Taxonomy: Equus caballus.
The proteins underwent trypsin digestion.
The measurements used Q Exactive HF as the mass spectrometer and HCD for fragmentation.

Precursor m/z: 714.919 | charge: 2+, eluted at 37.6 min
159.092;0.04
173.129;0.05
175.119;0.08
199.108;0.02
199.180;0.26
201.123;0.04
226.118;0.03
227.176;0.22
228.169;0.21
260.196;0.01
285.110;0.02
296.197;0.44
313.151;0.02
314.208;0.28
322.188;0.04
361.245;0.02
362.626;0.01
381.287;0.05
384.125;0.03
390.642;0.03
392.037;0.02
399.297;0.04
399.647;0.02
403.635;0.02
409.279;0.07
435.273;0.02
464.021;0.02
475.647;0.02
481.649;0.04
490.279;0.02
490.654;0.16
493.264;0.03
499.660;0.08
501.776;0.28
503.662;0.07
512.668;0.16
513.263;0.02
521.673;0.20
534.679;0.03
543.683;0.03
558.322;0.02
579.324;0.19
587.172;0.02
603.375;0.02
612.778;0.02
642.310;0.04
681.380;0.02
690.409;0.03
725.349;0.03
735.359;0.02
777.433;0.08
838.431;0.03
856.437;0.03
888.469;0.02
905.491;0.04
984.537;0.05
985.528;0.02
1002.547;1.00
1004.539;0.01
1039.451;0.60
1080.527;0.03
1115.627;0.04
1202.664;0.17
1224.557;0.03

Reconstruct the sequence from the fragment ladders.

At charge 2+, a precursor m/z of 714.919 gives a neutral mass of 1427.823 Da.

Take water plus a proton (19.018) as the start and read the y series from the C-terminus:
y2 260.196: +241.178 = a gap, perhaps K + L/I
y3 361.245: +101.049 = T
y4 490.279: +129.034 = E
y5 603.375: +113.096 = L/I
y6 690.409: +87.034 = S
y7 777.433: +87.024 = S
y8 905.491: +128.058 = Q
y9 1002.547: +97.056 = P
y10 1115.627: +113.080 = L/I
y11 1202.664: +87.037 = S
MH+ - last y ion: 226.17 = tentatively L/I + L/I

b ladder (N-terminus first), start = proton (1.007):
b2 227.176: +226.169 = tentatively L/I + L/I
b3 314.208: +87.032 = S

These singly charged ions give only part of the sequence: <gap 226.169>SLPQSSLET<gap 241.178>. L = Leu or Ile.

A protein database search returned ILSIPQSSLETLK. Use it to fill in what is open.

- IL: calculated 226.168, observed 226.169
- LK: calculated 241.179, observed 241.178
Its calculated mass is 1427.824 Da, and the precursor gives 1427.823.

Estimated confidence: near certain
Peak annotations:
ion	m/z
LS-CO internal	173.129
a2	199.180
LS internal	201.123
PQ internal	226.118
b2	227.176
y2	260.196
b3-H2O	296.197
PQS internal	313.151
b3	314.208
y3	361.245
b4-H2O	409.279
y4	490.279
y9-NH3^2	493.264
y9^2	501.776
PQSSL internal	513.263
y10^2	558.322
y5	603.375
PQSSLE internal	642.310
y6	690.409
y7	777.433
y8-NH3	888.469
y8	905.491
y9-H2O	984.537
y9-NH3	985.528
y9	1002.547
y10	1115.627
y11	1202.664